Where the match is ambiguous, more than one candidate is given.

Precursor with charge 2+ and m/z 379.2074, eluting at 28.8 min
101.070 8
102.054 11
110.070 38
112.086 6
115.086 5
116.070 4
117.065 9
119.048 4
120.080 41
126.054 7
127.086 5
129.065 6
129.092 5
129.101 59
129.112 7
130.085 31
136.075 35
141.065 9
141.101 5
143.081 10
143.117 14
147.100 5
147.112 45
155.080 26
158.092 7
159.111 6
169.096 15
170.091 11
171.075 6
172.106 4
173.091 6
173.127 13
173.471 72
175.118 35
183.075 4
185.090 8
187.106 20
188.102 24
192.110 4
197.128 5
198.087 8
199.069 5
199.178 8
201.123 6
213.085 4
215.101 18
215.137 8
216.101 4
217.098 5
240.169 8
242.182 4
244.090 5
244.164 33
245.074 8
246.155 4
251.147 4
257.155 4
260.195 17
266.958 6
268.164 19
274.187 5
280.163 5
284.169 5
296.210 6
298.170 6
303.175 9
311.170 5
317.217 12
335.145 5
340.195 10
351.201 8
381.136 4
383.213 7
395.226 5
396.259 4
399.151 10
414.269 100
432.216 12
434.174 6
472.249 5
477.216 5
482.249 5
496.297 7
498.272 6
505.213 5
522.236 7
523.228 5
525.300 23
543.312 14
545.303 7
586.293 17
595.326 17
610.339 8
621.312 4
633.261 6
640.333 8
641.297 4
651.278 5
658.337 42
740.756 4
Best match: VDEPGLK (0.99)
Modifications: none
Elemental formula: C33H56N8O12
Mass error: -2.0 ppm
Explained intensity: 35%
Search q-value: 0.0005
Residues the ladder does not order: none
Annotation: immonium E = 102.054, y1-H2O = 129.101, y1-NH3 = 130.085, y1 = 147.112, a2 = 187.106, b2 = 215.101, y2 = 260.195, internal PGL = 268.164, y3 = 317.217, y4-H2O = 396.259, internal DEPG = 399.151, y4 = 414.269, y5-H2O = 525.300, y5 = 543.312, y6-H2O = 640.333, y6 = 658.337

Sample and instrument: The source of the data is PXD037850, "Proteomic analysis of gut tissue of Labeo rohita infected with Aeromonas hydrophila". The sample derives from Labeo rohita. The sample: material: intestine tissue; treatment: vehicle (PBS injection); time: 48 hours post infection. Cleavage enzyme: trypsin. Setup: Orbitrap Fusion, HCD.